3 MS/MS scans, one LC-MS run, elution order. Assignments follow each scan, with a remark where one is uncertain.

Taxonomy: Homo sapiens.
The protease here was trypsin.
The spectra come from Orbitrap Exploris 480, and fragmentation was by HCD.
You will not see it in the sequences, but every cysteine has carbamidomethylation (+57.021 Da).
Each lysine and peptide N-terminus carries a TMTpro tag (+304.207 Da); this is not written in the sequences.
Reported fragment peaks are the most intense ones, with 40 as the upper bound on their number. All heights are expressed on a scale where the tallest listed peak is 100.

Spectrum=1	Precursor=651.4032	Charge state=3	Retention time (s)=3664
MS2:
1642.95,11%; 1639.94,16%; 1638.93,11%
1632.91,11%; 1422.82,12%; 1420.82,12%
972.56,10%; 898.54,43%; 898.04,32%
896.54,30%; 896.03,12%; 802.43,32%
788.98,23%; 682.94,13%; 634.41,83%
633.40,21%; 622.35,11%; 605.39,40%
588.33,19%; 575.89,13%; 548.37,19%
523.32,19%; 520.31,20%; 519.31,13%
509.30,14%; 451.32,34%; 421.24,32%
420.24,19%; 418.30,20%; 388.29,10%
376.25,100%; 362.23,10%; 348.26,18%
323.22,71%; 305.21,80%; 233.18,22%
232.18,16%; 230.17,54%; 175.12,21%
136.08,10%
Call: APDVDIKGPK
Probability: 98%
Other candidates: n/a
Precursor neutral mass: 1951.188 Da
Fragment ions: 451.32 is y1 +K; 548.37 is y2 +P; 605.39 is y3 +G; 575.89 is y5²⁺ +IK; 633.40 is y6²⁺ +D; 682.94 is y7²⁺ +V; 788.98 is y9²⁺ +PD; 376.25 is b1 +A; 588.33 is b3 +PD; 802.43 is b5 +VD; 348.26 is a1; 972.56 is internal-PDVDIK; 305.21 is whole tag

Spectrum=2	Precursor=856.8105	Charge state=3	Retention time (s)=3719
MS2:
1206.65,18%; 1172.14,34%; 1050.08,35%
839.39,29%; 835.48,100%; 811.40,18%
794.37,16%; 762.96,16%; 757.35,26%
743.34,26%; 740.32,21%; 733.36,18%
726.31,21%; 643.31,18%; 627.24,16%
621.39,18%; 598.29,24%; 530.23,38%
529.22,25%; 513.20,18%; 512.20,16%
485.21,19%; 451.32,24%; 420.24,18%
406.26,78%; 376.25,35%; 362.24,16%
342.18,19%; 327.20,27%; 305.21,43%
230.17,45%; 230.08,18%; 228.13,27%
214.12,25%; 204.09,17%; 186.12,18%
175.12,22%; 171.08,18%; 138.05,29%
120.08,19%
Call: TPAQYDASELKASM(+15.99)K
Probability: 60%
Other candidates: n/a
Precursor neutral mass: 2567.410 Da
Fragment ions: 451.32 is y1 +K; 406.26 is b1 +T; 621.39 is y3-CH4SO; 835.48 is precursor-CH4SO³⁺; 305.21 is whole tag

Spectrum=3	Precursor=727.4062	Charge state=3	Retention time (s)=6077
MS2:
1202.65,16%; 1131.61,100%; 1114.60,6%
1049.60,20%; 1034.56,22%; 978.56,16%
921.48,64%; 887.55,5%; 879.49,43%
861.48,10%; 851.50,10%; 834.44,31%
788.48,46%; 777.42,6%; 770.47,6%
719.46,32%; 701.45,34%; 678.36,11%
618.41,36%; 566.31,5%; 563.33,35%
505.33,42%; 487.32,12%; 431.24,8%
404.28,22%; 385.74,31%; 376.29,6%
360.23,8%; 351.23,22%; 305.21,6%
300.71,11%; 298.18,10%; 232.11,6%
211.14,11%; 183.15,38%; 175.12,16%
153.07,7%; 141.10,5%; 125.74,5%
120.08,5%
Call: VTLTCVAPLSGVDFQLR
Probability: 99%
Other candidates: n/a
Precursor neutral mass: 2179.197 Da
Fragment ions: 175.12 is y1 +R; 563.33 is y4 +FQL; 678.36 is y5 +D; 777.42 is y6 +V; 834.44 is y7 +G; 921.48 is y8 +S; 1034.56 is y9 +L; 1131.61 is y10 +P; 566.31 is y10²⁺; 1202.65 is y11 +A; 404.28 is b1 +V; 505.33 is b2 +T; 618.41 is b3 +L; 719.46 is b4 +T; 879.49 is b5 +C; 978.56 is b6 +V; 1049.60 is b7 +A; 1114.60 is y10-NH3; 487.32 is b2-H2O; 701.45 is b4-H2O; 861.48 is b5-H2O; 376.29 is a1; 851.50 is a5; 183.15 is internal-PL-CO; 211.14 is internal-PL; 298.18 is internal-PLS; 120.08 is imm F; 305.21 is whole tag